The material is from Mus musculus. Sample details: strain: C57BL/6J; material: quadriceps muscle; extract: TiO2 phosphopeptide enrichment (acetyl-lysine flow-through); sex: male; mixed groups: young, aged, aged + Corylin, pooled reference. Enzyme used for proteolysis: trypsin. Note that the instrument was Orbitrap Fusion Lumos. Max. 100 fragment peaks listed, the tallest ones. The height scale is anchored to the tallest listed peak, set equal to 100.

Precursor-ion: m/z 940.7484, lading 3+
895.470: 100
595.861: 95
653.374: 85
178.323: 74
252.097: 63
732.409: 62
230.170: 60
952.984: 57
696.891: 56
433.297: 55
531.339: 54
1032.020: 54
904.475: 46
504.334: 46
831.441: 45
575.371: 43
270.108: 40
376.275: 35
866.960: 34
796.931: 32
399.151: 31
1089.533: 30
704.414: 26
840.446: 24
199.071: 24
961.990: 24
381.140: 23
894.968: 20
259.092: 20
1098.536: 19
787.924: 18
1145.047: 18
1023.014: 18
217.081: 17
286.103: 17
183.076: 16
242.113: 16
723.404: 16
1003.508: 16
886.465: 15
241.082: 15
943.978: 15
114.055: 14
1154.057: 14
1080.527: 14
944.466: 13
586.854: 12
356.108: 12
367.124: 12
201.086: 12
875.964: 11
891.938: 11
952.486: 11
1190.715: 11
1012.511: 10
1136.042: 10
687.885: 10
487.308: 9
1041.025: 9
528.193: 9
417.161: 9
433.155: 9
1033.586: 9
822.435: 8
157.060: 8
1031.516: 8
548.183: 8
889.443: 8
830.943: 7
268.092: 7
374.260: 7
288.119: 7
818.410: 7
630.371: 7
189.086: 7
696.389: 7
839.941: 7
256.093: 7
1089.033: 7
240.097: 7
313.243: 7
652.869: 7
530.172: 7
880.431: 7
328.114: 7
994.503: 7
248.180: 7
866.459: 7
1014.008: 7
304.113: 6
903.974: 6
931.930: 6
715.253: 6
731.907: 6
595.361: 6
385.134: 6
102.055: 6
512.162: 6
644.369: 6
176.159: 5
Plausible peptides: {"(ac)-ASSEEDGTNGAS(ph)EASDEK(tmt)EAAGK(tmt)": "75%", "(ac)-ASSEEDGTNGASEAS(ph)DEK(tmt)EAAGK(tmt)": "15%"}
Positional isomers that this scan does not fully resolve.
Measured neutral mass: 2819.223 Da
Identified fragments, assuming the first:
immonium E	102.055
b(1)	114.055
b(2)-H2O	183.076
int(SE-CO)	189.086
int(SE-H2O)	199.071
b(2)	201.086
int(SE)	217.081
tag ion	230.170
int(EE-H2O)	241.082
int(EE)	259.092
b(3)-H2O	270.108
int(SSE-H2O)	286.103
b(3)	288.119
int(SSE)	304.113
y(1)	376.275
b(4)-H2O	399.151
b(4)	417.161
int(SSEE)	433.155
y(2)	433.297
y(3)-NH3	487.308
y(3)	504.334
b(5)-H2O	528.193
y(6) 2+	531.339
y(4)	575.371
y(7)-H2O 2+	586.854
y(7) 2+	595.861
y(8)-H2O 2+	644.369
y(8) 2+	653.374
y(9)-H2O 2+	687.885
y(9) 2+	696.891
y(5)	704.414
y(10)-H2O 2+	723.404
y(10) 2+	732.409
y(11)-H2O 2+	787.924
y(11) 2+	796.931
y(12)-H3PO4 2+	831.441
y(13)-H3PO4 2+	866.960
y(12) 2+	880.431
y(14)-H3PO4 2+	895.470
y(14) 2+	944.466
y(15)-H3PO4 2+	952.486
y(18)-H3PO4 2+	1089.033
y(7)	1190.715